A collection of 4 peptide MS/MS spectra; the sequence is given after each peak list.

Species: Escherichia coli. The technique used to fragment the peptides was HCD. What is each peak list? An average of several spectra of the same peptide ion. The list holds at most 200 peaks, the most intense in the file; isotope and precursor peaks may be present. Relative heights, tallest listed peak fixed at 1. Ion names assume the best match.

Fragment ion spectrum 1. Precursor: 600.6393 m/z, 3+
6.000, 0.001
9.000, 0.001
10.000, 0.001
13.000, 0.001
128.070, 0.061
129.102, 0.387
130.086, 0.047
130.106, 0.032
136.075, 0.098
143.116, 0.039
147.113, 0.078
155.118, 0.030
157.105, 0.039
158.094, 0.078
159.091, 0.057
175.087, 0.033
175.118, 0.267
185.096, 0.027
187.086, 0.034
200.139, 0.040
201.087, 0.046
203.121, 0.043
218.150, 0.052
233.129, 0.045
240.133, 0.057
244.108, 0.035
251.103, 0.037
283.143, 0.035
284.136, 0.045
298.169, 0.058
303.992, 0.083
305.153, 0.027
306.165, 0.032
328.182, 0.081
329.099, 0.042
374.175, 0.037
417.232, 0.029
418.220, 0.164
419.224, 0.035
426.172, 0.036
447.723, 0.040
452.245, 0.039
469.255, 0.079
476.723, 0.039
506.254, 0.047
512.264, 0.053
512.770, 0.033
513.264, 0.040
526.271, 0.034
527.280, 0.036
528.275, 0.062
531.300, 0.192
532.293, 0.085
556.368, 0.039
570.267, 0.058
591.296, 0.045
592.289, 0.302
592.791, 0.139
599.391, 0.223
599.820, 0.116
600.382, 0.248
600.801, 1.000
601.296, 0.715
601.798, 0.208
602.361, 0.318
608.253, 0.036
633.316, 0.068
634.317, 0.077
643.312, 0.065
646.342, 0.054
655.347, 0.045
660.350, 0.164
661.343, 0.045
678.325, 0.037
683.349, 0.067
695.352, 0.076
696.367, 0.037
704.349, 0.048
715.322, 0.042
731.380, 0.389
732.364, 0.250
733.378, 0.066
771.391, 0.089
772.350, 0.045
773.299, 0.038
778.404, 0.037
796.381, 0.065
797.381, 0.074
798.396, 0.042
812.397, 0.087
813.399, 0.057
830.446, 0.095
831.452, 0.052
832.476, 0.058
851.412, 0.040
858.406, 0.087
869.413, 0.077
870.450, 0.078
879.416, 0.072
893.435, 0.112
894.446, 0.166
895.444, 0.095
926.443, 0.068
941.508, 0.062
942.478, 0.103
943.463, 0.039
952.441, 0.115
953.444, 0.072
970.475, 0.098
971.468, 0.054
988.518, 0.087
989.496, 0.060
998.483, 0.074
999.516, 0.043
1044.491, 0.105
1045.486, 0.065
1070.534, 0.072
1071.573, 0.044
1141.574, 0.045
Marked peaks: y6 at 731.380, y1 at 175.118, y4 at 531.300, y5 at 660.350, y3 at 418.220, b9-H2O at 952.441, a9 at 942.478, b9 at 970.475, y7 at 830.446, y9 at 988.518, b7 at 812.397, y1-NH3 at 158.094, b8 at 869.413, b9-H2O isotope at 953.444, b6 at 683.349, y5-NH3 at 643.312, b5 at 570.267, b7 isotope at 813.399, imm W at 159.091, b9 isotope at 971.468, y7 isotope at 831.452, a6 at 655.347, y5 isotope at 661.343, b8-H2O at 851.412, b9-H2O++ at 476.723, y3 isotope at 419.224, b10-H2O++ at 526.271, b2 at 185.096
Candidate peptides:
  SPDRNIEGTVAEIGWR | 0.99
Chemical formula: C77H122N24O26
Explained intensity: 25%
Protein: Low conductance mechanosensitive channel YnaI (ynaI, P0AEB5)

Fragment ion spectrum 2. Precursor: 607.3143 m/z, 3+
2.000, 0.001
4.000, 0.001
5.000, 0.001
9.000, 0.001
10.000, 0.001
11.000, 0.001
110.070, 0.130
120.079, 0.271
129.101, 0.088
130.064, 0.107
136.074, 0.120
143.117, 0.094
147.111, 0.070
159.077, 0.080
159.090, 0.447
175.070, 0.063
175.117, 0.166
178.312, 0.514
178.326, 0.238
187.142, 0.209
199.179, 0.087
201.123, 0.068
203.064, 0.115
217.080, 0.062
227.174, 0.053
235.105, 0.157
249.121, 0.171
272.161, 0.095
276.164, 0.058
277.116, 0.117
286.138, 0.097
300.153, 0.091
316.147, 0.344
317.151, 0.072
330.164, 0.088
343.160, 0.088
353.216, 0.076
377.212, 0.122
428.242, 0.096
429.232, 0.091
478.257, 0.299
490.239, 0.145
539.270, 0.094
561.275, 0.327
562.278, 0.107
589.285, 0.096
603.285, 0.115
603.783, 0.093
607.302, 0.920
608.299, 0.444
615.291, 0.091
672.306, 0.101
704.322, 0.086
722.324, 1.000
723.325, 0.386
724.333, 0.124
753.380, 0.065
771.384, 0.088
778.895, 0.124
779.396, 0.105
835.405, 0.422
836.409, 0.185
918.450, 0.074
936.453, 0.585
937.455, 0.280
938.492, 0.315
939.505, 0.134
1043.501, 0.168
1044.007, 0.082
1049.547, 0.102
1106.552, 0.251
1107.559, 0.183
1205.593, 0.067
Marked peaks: y6 at 722.324, p+++ at 607.302, y8 at 936.453, y7 at 835.405, y6 isotope at 723.325, b3 at 316.147, y4 at 478.257, y8 isotope at 937.455, y10 at 1106.552, y7 isotope at 836.409, y10 isotope at 1107.559, y1 at 175.117, y6 2nd isotope at 724.333, y3 at 377.212, b2 at 203.064, internal N[Deamidated]AV at 286.138, y5-H2O at 589.285, internal GIT at 272.161, b6 at 615.291, internal LN[Deamidated]A at 300.153, b4 at 429.232, internal TLD at 330.164, internal N[Deamidated]AVG at 343.160, b8 at 771.384, internal IL-CO at 199.179, y8-H2O at 918.450, b3 isotope at 317.151, a2 at 175.070, y2 at 276.164, internal IL at 227.174
Candidate peptides:
  SDILN[Deamidated]AVGITLDETTTR | 0.99
Chemical formula: C76H130N20O31
Explained intensity: 53%
Protein: Glycine dehydrogenase (decarboxylating) (gcvP, P33195)

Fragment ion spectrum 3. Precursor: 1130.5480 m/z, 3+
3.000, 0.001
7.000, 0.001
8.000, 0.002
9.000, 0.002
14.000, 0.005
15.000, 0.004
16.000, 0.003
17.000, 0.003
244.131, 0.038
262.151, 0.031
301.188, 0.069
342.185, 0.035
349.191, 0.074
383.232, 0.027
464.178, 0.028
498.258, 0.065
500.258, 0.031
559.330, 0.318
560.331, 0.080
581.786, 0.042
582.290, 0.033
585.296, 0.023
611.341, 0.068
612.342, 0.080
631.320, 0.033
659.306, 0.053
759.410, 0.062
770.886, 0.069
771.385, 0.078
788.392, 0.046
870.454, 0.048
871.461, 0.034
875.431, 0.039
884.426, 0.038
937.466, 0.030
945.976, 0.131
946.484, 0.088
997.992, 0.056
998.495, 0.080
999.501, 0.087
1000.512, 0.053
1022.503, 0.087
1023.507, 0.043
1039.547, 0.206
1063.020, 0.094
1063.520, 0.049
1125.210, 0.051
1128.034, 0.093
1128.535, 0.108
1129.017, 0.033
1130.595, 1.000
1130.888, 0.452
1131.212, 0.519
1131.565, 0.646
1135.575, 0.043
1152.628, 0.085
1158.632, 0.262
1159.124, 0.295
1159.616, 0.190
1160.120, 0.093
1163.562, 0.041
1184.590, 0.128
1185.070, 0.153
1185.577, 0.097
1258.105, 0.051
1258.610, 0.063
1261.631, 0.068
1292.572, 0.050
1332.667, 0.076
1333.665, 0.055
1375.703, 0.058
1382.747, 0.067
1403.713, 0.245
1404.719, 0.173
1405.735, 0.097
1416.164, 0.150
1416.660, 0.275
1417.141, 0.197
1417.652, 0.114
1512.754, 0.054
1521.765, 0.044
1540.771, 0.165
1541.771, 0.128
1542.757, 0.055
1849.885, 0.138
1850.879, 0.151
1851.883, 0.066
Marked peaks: y5 at 559.330, b25++ isotope at 1416.660, b12 at 1403.713, b25++ 2nd isotope at 1417.141, b12 isotope at 1404.719, b13 at 1540.771, y17 isotope at 1850.879, b25++ at 1416.164, y17 at 1849.885, b13 isotope at 1541.771, b20++ at 1184.590, b25++ 3rd isotope at 1417.652, b19++ isotope at 1128.535, b12 2nd isotope at 1405.735, b19++ at 1128.034, y10 at 1022.503, b8 at 999.501, b17++ isotope at 998.495, y5 isotope at 560.331, y8-NH3 at 771.385, b11 at 1332.667, y3 at 349.191, b13++ at 770.886, b10 at 1261.631, y17 2nd isotope at 1851.883, b21++ isotope at 1258.610, a12 at 1375.703, b17++ at 997.992, b11 isotope at 1333.665, b13 2nd isotope at 1542.757, b8 isotope at 1000.512, b21++ at 1258.105, b7 at 870.454, y8 at 788.392, y10 isotope at 1023.507, y11 at 1135.575, b9++ at 581.786, y9 at 875.431, internal PLM at 342.185, b7 isotope at 871.461, b19++ 2nd isotope at 1129.017, b10++ at 631.320, b9++ isotope at 582.290, b8++ at 500.258, b4 at 585.296
Candidate peptides:
  RNWQTALEYVAAHPELDEMIFSGGDPLMAK | 0.99
Chemical formula: C151H229N39O46S2
Explained intensity: 44%
Protein: L-lysine 2,3-aminomutase (epmB, P39280)

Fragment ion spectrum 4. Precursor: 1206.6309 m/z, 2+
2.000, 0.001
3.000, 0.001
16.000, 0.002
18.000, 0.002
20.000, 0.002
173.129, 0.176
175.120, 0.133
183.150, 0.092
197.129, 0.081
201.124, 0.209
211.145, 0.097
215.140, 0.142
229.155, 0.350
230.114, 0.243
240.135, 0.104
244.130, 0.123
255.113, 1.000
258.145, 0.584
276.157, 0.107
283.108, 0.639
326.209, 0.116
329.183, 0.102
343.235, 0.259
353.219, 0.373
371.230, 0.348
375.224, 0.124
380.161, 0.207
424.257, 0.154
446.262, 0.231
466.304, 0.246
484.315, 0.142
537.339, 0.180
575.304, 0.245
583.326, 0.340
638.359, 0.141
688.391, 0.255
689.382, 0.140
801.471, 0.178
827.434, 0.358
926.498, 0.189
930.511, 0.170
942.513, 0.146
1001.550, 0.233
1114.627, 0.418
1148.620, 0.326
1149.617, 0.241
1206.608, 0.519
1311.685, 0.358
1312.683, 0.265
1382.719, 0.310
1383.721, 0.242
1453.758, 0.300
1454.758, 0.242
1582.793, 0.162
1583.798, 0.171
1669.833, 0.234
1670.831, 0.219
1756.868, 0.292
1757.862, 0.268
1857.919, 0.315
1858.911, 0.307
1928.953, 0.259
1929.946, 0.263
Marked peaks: b3 at 258.145, b4-H2O at 353.219, y11 at 1311.685, b4 at 371.230, y10 at 1148.620, y17 at 1857.919, y12 at 1382.719, y17 isotope at 1858.911, y13 at 1453.758, y16 at 1756.868, y16 isotope at 1757.862, y11 isotope at 1312.683, y18 isotope at 1929.946, y18 at 1928.953, a4 at 343.235, y6 at 688.391, b5-H2O at 466.304, y5 at 575.304, y12 isotope at 1383.721, y13 isotope at 1454.758, y10 isotope at 1149.617, y15 at 1669.833, y9 at 1001.550, y4 at 446.262, y15 isotope at 1670.831, b2 at 201.124, b6-H2O at 537.339, y7 at 801.471, a2 at 173.129, y14 isotope at 1583.798, y8 at 930.511, y14 at 1582.793, b5 at 484.315, y6 isotope at 689.382, y3 at 375.224, y2 at 276.157, b3-H2O at 240.135
Candidate peptides:
  SIGLLATSSEAAYFAEIIEAVEK | 0.99
Chemical formula: C109H174N24O37
Explained intensity: 62%
Protein: HTH-type transcriptional repressor PurR (purR, P0ACP7)